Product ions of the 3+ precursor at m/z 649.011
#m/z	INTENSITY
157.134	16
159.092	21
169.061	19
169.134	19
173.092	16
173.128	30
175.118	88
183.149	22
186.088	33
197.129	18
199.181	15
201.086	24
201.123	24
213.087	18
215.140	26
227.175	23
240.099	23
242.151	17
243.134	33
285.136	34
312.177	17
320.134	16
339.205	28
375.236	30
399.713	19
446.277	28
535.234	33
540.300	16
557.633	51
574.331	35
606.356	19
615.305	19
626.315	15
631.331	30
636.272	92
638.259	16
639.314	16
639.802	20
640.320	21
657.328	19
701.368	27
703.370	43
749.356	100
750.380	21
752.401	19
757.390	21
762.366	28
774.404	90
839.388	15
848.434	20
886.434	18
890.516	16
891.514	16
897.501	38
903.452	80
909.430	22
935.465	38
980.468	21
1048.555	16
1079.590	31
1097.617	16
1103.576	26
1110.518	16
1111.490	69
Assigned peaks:
y6+: 749.356
y5+: 636.272
y1+: 175.118
y8+: 935.465
b8+: 897.501
y4+: 535.234
b10-H2O+: 1079.590
b6+: 701.368
y7+: 848.434
b7++: 399.713
b10+: 1097.617
b10-H2O++: 540.300
y9+: 1048.555
Putative peptide: LKEC(+57.02)VAPVLSVLTEC(+57.02)AR, 99%
Formula: C83H145N23O26S2 | Theoretical neutral mass: 1944.0173 Da | Observed mass: 1944.011 Da

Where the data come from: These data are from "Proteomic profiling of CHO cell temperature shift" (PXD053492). Species: Cricetulus griseus. Recorded for this sample: strain: CHO-K1 (monoclonal antibody producing); material: cells; medium: SFM-II; treatment: 37 °C (no shift). Protease used: trypsin. The instrument was Orbitrap Eclipse, and the fragmentation method was HCD.